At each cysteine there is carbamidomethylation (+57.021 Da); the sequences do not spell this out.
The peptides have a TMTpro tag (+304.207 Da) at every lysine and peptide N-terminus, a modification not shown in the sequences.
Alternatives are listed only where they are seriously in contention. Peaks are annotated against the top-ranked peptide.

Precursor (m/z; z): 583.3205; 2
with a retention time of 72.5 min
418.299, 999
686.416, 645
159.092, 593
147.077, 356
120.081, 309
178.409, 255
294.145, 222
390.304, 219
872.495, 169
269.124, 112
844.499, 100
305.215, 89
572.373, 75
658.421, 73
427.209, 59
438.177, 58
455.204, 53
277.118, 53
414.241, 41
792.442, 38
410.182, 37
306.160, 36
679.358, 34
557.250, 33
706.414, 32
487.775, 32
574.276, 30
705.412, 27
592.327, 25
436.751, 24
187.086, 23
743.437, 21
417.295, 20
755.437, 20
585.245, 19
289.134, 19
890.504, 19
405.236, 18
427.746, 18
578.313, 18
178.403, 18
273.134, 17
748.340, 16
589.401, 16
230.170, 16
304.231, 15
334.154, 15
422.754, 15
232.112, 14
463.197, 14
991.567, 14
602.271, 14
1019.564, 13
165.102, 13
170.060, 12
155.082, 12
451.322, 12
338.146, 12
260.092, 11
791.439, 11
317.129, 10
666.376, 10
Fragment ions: 147.077: y1 | 294.145: y2 | 748.340: y6 | 418.299: b1 | 572.373: b3 | 686.416: b4 | 872.495: b5 | 1019.564: b6 | 277.118: y2-17 | 463.197: y3-17 | 390.304: a1 | 658.421: a4 | 844.499: a5 | 991.567: a6 | 155.082: internal PG | 269.124: internal PGN | 306.160: internal WF-28 | 334.154: internal WF | 455.204: internal PGNW | 602.271: internal PGNWF | 120.081: imm F | 159.092: imm W | 305.215: whole tag
Peptide candidates:
#1 IPGNWFQ (confidence 0.90)
Mass error: +1.0 ppm
Explained intensity: 79%
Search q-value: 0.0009
Organism: Homo sapiens
Order not fixed by the main ion series: P2-G3

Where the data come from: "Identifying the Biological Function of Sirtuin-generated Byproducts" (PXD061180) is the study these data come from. Sample: Homo sapiens. Sample conditions: strain: HCT116; material: cell lysate; extract: soluble fraction after 48-58 °C heat gradient; multiplexed treatments: water control, O-acetyl-ADP-ribose, ADP-ribose, nicotinamide, NAD, AMP (1 mM each). Cleaved with trypsin. These are HCD spectra acquired on Orbitrap Fusion Lumos.